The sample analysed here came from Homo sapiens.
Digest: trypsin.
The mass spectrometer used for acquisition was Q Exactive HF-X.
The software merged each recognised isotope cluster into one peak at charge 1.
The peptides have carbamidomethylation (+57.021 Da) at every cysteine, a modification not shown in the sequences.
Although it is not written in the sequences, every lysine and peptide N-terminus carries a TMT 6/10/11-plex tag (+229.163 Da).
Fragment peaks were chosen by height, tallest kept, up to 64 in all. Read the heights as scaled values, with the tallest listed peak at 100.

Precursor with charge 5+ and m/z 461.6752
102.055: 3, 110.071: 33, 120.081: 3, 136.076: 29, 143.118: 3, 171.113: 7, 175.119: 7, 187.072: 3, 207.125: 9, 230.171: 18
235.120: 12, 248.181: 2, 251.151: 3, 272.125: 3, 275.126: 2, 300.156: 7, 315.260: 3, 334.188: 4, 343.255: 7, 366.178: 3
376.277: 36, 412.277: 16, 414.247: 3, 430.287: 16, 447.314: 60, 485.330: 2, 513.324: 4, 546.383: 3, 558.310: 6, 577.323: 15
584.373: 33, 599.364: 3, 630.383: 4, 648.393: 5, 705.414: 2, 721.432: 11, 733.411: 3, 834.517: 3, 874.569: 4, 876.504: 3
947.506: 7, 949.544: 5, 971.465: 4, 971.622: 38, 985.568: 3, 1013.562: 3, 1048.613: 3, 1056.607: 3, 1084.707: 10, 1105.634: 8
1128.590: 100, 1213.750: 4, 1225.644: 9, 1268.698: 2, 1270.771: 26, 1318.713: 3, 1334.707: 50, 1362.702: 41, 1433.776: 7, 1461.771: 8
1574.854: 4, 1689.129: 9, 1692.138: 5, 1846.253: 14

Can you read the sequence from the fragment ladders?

Since the precursor at m/z 461.6752 has charge 5+, its neutral mass is 2303.340 Da.

The y ions, taken from the C-terminus, build up from water plus a proton (19.018):
y1 376.277: +357.259 = K(+229.16)
y2 447.314: +71.037 = A
y3 546.383: +99.069 = V
Gap from the last y ion to MH+: 1757.96 = a gap, not read here

Reading the b ions from the N-terminus, with a proton (1.007) as the start:
b ion 876.504: +875.497 = a gap, not read here
b ion 1013.562: +137.058 = H
b ion 1128.590: +115.028 = D
b ion 1225.644: +97.054 = P
b ion 1362.702: +137.058 = H
b ion 1461.771: +99.069 = V
b ion 1574.854: +113.083 = L/I

The complement of y 546.383 lies 184.12 from b 1574.854: a gap, perhaps A + L/I

Combined: {875.497}HDPHVL{184.12}VAK. These steps give only the mass of each gap. L stands for leucine or isoleucine, which have the same mass.

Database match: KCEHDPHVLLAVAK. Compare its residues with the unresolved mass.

- [TMT6plex]-K[TMT6plex]C[Carbamidomethyl]E: calculated 875.494, observed 875.497
- LA: calculated 184.121, observed 184.12
Total: 2303.339 Da calculated, 2303.340 Da from the precursor.

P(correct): 99%
Peak assignments: y1 at 376.277; y2 at 447.314; y3 at 546.383; b3 at 876.504; b4 at 1013.562; b5 at 1128.590; b6 at 1225.644; b7 at 1362.702; b8 at 1461.771; b9 at 1574.854; y2-NH3 at 430.287; a4 at 985.568; a7 at 1334.707; a8 at 1433.776; int. AV-CO at 143.118; int. AV at 171.113; int. PH-CO at 207.125; int. PH at 235.120; int. PHV at 334.188; imm E at 102.055; imm H at 110.071; cleaved tag at 230.171